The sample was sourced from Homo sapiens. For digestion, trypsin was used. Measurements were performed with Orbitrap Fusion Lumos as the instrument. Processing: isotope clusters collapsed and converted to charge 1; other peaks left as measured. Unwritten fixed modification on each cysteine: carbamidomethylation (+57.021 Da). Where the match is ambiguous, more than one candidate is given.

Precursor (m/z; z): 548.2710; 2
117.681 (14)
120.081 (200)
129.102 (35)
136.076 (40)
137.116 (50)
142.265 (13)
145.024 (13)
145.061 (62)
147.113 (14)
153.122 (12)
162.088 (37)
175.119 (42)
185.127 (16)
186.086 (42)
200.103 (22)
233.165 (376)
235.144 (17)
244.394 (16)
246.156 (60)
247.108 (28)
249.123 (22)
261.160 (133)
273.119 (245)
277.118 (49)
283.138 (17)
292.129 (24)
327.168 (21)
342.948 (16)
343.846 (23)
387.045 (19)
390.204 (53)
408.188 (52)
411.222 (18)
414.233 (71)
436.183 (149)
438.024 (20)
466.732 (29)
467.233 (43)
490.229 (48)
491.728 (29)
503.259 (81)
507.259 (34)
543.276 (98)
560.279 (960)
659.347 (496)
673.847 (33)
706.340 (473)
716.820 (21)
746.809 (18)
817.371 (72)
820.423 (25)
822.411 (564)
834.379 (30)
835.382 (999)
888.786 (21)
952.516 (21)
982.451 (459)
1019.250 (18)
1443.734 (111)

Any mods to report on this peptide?
Yes, this peptide carries a heavy SILAC label on R8.

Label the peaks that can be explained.
y1	185.127
y3	414.233
y4	543.276
y5	706.340
y6	835.382
y7	982.451
y7++	491.728
b2	261.160
b3	390.204
y6-H2O	817.371
a2	233.165
int FE-CO	249.123
int FE	277.118
F immonium	120.081
Y immonium	136.076

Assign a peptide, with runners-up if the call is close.
IFEYETQR[Label:13C(6)15N(4)] [0.99]

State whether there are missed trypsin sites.
None present.

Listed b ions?
b2 and b3.

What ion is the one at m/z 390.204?
m/z 390.204 represents b3, namely the first 3 residues (IFE), charge 1+.

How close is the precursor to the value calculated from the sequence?
The calculated value is m/z 548.2709, and the resulting error is +0.2 ppm.